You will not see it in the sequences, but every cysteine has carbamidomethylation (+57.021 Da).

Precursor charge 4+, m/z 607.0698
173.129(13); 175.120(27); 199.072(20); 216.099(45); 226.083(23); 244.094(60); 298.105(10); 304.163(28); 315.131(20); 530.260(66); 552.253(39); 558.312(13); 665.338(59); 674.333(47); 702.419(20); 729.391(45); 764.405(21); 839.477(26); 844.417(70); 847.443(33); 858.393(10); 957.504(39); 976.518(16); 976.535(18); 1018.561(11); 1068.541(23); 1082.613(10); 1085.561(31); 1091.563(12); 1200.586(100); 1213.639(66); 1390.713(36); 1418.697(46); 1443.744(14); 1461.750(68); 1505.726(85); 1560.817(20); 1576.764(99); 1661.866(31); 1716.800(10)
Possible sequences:
1. HQGASAIVTVAGELDHHTAELLR (confidence 0.99)
Modifications: none
Cleavages seen: 11 of 22
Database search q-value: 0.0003
Source protein: Anti-sigma factor antagonist (rsbV7, A0ABY3ZAB4)
Observed mass: 2424.250 Da
Explained peaks:
- y1, 175.120
- y6, 702.419
- y7, 839.477
- y8, 976.535
- y9, 1091.563
- y12, 1390.713
- y13, 1461.750
- y14, 1560.817
- y15, 1661.866
- b6, 552.253
- b7, 665.338
- b8, 764.405
- y13-H2O, 1443.744
- b9-H2O, 847.443
- internal GAS, 216.099

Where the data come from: The sample comes from Streptomyces rimosus subsp. rimosus. Experimental condition: material: cells. Digestion enzyme: trypsin. Spectra from Q Exactive HF. Peaks come from MaxQuant's processed lists, in which most multiply charged fragments are given as 1+.